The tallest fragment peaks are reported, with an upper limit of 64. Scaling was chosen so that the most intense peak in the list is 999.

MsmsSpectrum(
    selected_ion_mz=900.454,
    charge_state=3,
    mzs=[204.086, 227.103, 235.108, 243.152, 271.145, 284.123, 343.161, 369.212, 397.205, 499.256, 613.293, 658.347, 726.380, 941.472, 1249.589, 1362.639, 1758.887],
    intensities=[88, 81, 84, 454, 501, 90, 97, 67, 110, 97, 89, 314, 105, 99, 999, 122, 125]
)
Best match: (+26.02)-MLLDNINTPEGIIPSMFEPEREK - weak, 40%
Observed mass: 2698.340 Da
Labelled peaks: y5 658.347, y10 1249.589, y15 1758.887, b2 271.145, b4 499.256, b5 613.293, b6 726.380, b8 941.472, a2 243.152, internal PE 227.103, internal PEG 284.123, internal LDN 343.161, internal PEGI 397.205

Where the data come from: The study covers Aedes aegypti and Dengue virus. Digestion: trypsin.